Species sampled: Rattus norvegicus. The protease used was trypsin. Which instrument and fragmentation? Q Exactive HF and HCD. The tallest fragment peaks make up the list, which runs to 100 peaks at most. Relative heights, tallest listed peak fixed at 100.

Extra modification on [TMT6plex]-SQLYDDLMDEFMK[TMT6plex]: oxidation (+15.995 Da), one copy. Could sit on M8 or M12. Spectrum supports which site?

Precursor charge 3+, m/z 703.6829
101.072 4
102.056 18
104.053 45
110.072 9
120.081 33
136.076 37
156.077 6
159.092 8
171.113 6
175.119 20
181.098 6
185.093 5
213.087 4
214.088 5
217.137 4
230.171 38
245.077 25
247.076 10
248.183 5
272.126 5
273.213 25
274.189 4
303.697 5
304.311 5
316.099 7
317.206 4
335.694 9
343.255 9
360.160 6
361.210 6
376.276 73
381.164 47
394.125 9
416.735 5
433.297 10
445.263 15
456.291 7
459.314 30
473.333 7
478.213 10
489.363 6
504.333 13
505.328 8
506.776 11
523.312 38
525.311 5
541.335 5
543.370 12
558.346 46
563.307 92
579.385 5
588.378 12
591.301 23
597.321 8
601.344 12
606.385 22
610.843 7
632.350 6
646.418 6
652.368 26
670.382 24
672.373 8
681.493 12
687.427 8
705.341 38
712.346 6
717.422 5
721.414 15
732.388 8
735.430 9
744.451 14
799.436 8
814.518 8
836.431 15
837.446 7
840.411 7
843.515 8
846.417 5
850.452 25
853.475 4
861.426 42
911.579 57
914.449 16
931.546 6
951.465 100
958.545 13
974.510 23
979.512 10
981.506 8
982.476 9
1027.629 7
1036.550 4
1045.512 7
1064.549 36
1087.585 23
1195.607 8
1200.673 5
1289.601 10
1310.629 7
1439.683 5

Putting the modification on M12 matches y(2) at 523.312, y(3) at 670.382 and y(5) at 914.449; putting it on M8 does not. Site = M12; peptide = [TMT6plex]-SQLYDDLMDEFM[Oxidation]K[TMT6plex].

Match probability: 99%
Explained peaks:
- y(1), 376.276
- y(2), 523.312
- y(3), 670.382
- y(3)^2, 335.694
- y(4), 799.436
- y(5), 914.449
- b(1), 317.206
- b(2), 445.263
- b(3), 558.346
- b(4), 721.414
- b(5), 836.431
- b(6), 951.465
- b(7), 1064.549
- b(8), 1195.607
- b(9), 1310.629
- b(10), 1439.683
- y(2)-CH4SO, 459.314
- y(3)-CH4SO, 606.385
- y(3)-H2O, 652.368
- y(3)-CH4SO^2, 303.697
- y(4)-CH4SO, 735.430
- y(5)-CH4SO, 850.452
- a(7), 1036.550
- DLM internal, 360.160
- YDD internal, 394.125
- immonium Q, 101.072
- immonium E, 102.056
- immonium M, 104.053
- immonium F, 120.081
- immonium Y, 136.076
- cleaved tag, 230.171